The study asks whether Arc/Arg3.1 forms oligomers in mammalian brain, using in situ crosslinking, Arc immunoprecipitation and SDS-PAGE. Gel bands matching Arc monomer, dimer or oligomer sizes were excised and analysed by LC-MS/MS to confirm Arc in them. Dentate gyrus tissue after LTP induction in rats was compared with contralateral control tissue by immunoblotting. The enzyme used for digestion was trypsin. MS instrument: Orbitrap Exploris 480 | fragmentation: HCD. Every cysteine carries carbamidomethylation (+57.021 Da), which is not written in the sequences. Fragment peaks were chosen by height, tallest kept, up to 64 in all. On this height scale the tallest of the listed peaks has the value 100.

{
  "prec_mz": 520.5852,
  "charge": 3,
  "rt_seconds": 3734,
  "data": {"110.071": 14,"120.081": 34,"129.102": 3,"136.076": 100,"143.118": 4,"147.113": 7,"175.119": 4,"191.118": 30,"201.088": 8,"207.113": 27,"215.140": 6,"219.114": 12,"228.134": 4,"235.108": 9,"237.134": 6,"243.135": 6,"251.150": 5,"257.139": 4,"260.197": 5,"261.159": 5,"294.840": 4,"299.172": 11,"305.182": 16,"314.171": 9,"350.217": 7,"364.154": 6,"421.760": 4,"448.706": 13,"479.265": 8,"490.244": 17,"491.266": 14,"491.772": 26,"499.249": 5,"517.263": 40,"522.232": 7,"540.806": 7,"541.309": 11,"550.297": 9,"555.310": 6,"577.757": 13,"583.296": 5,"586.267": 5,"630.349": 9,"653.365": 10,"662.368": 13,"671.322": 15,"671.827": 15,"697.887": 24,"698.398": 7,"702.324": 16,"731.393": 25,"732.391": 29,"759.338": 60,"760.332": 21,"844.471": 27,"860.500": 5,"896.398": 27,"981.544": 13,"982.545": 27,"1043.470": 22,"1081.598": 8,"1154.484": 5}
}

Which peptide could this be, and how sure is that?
{"AFAVQFHGPDWER": "99%"}

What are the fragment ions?
175.119 [y1] | 490.244 [y3] | 702.324 [y5] | 759.338 [y6] | 896.398 [y7] | 448.706 [y7^2] | 1043.470 [y8] | 522.232 [y8^2] | 586.267 [y9^2] | 671.322 [y11^2] | 219.114 [b2] | 1154.484 [y9-17] | 577.757 [y9-17^2] | 191.118 [a2] | 299.172 [int(AVQ)] | 110.071 [H immonium] | 120.081 [F immonium] | 671.827 [y11^2+i]

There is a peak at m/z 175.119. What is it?
The identity of the m/z 175.119 peak is y1: the last residue (R), charge 1+.

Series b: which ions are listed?
b2.

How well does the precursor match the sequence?
The computed m/z is 520.5845; the error is therefore +1.3 ppm.